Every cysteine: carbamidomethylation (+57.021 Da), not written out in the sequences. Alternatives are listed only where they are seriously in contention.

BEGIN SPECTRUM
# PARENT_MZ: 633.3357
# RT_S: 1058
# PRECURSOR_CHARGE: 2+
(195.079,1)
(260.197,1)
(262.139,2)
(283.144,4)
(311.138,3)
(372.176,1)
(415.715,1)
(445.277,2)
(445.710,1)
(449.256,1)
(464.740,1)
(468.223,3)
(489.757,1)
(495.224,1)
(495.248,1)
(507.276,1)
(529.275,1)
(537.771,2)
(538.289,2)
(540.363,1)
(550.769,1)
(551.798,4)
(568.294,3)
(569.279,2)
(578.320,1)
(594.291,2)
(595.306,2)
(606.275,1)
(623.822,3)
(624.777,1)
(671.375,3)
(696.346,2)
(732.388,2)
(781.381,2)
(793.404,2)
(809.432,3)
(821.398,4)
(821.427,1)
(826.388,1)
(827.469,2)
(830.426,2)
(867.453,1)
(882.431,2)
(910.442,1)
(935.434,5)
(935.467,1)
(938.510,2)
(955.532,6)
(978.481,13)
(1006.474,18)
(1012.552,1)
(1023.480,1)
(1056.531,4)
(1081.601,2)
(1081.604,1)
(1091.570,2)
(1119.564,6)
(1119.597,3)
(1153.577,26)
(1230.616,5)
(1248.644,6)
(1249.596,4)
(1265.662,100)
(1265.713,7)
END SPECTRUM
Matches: {"YFQRPENALK": "99%"}
Calculated mass: 1264.6564 Da
Precursor error: +0.3 ppm
Matched intensity: 62%
Bonds covered: 8 of 9
Source protein: Eukaryotic translation initiation factor 3 subunit A (Eif3a, P23116)
Protein's organism: Mus musculus
Termini: one end was not made by the enzyme
Identified fragments:
- y2, 260.20
- a2, 283.14
- b2, 311.14
- y4, 445.28
- b7²⁺, 468.22
- b8-NH3²⁺, 495.22
- y9²⁺, 551.80
- b4, 595.31
- y6, 671.38
- a6, 793.40
- b6, 821.40
- y7, 827.47
- b7, 935.43
- y8-NH3, 938.51
- y8, 955.53
- a8, 978.48
- b8, 1006.47
- a9, 1091.57
- b9, 1119.56
- parent, 1265.66

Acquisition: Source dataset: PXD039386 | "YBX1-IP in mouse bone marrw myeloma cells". Material from Mus musculus was analysed. Proteins interacting with YBX1 were immunoprecipitated from total lysate of mouse bone marrow myeloma cells using a YBX1 antibody and identified by mass spectrometry. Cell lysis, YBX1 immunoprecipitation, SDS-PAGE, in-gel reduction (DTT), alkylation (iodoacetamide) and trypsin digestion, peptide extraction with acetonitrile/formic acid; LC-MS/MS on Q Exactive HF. Digestion enzyme: trypsin. Mass spectrometer: Q Exactive HF. Fragmentation method: CID.